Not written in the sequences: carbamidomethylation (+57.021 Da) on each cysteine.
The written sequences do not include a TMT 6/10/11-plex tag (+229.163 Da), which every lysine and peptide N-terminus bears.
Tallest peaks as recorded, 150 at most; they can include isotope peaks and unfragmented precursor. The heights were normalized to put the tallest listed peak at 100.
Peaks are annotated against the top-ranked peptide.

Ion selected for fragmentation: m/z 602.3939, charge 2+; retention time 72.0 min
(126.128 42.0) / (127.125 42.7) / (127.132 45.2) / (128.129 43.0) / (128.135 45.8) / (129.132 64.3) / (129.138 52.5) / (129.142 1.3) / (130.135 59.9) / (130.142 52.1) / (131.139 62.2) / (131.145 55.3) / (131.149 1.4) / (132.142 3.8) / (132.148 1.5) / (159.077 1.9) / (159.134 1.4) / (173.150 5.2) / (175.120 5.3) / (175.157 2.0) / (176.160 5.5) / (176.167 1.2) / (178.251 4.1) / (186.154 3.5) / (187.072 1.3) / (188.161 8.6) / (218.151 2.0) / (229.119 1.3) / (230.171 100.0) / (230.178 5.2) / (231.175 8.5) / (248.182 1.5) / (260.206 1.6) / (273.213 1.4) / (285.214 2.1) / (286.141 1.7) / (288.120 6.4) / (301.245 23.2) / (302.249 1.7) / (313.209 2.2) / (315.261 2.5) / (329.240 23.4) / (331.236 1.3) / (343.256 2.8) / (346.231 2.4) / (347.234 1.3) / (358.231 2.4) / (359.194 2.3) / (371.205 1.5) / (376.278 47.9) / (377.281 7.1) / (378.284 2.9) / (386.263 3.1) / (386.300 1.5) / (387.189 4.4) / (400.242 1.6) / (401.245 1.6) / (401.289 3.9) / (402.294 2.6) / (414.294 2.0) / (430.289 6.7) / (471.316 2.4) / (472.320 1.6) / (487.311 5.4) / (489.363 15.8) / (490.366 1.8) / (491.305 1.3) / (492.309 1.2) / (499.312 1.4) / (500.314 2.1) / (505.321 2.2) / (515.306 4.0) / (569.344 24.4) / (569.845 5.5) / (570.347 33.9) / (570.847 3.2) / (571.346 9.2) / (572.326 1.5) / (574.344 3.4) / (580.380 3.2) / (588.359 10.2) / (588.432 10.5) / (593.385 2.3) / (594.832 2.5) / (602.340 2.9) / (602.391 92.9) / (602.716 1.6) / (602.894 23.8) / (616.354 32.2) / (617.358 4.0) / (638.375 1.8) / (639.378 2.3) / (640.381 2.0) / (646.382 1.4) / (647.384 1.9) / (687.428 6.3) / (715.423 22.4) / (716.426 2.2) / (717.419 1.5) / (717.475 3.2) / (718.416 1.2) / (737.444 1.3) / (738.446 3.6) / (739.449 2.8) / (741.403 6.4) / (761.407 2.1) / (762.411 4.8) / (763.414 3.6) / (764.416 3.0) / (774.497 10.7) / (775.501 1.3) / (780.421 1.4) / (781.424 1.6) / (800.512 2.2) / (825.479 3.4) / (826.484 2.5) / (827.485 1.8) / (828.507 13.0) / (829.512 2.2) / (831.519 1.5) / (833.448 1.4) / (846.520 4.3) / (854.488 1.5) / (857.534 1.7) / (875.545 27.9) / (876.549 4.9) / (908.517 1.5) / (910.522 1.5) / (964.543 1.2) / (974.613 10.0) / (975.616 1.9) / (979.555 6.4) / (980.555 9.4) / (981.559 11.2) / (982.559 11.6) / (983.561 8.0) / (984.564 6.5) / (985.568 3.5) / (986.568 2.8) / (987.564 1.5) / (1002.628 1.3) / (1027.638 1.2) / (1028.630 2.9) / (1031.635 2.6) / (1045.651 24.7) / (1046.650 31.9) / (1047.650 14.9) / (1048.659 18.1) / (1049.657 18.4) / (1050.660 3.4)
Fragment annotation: 230.17 (intact tag), 602.39 (precursor++), 129.13 (reporter), 131.14 (reporter), 130.14 (reporter), 131.15 (reporter), 129.14 (reporter), 130.14 (reporter), 376.28 (y1+), 128.14 (reporter), 127.13 (reporter), 128.13 (reporter), 127.13 (reporter), 126.13 (reporter), 616.35 (b4+), 875.55 (y6+), 602.89 (precursor++ iso1), 329.24 (b1+), 301.25 (a1+), 715.42 (b5+), 489.36 (y2+), 828.51 (b6+), 774.50 (y5+), 588.43 (y3+), 588.36 (a4+), 231.18 (intact tag iso1), 377.28 (y1+ iso1), 430.29 (b2+), 288.12 (internal TGE), 687.43 (a5+), 487.31 (b3+), 876.55 (y6+ iso1), 387.19 (internal TGEV), 617.36 (b4+ iso1), 132.14 (reporter iso1), 717.48 (y4+), 378.28 (y1+ iso2), 593.39 (precursor-H2O++), 716.43 (b5+ iso1), 800.51 (a6+), 829.51 (b6+ iso1), 490.37 (y2+ iso1), 302.25 (a1+ iso1), 286.14 (internal GEV), 857.53 (y6-H2O+), 132.15 (reporter iso1), 131.15 (reporter), 775.50 (y5+ iso1), 129.14 (reporter)
Rank 1: VTGEVIK (confidence 99%)
Modified residues: only the fixed ones | Theoretical neutral mass: 1202.7640 Da | Share of listed intensity explained: 71% | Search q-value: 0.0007 | Residues the ladder does not order: none

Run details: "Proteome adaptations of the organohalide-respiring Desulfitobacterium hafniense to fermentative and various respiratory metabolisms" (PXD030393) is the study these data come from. The sample was prepared from Desulfitobacterium hafniense DCB-2. Experimental condition: strain: DCB-2; material: cells; extract: OFF-Gel peptide fraction; fraction: 07. Enzyme: trypsin. Instrument: Orbitrap Fusion Lumos, HCD.